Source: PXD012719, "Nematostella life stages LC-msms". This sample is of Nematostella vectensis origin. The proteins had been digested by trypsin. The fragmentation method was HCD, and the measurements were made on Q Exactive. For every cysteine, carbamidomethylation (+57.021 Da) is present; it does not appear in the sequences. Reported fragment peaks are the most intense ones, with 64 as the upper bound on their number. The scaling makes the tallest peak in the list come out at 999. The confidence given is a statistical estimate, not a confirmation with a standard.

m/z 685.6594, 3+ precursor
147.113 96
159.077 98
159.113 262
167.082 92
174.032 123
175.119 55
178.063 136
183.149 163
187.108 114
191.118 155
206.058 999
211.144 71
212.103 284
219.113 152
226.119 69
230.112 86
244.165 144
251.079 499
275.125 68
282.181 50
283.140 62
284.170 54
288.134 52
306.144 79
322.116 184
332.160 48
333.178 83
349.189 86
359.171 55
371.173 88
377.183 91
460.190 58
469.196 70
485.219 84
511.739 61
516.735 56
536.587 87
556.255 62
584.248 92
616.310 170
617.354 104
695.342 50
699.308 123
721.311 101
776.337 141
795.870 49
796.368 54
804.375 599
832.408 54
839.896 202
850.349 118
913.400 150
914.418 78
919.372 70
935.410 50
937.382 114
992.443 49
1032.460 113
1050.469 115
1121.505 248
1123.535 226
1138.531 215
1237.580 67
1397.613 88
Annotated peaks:
147.113	y1+
159.077	b2+
212.103	b3-H2O+
230.112	b3+
282.181	internal-API
288.134	internal-SAF-H2O
306.144	internal-SAF
333.178	y3+
349.189	a4+
359.171	b4-H2O+
371.173	internal-PIC
377.183	b4+
485.219	internal-PICN
616.310	y5+
699.308	y11++
776.337	y6+
795.870	y13-NH3++
796.368	y13-NH3++ 13C
804.375	y13++
839.896	y14++
913.400	y7+
914.418	b9-H2O+
1123.535	y9+
1237.580	y10+
1397.613	y11+
Possible sequences:
1) ASAFAPICNPIHCPWGEK | 99%
Modifications: only the fixed ones
Monoisotopic mass: 2053.9502 Da
Precursor error: +3.0 ppm
Cleavages seen: 12 of 17
From protein: S-formylglutathione hydrolase (NEMVEDRAFT_v1g243067, A7S5U3)
Residues: 169-186
Neutral mass: 2053.956 Da
Residues whose order the peaks leave open: A1-S2, P6-I7, P10-I11, P14-W15, G16-E17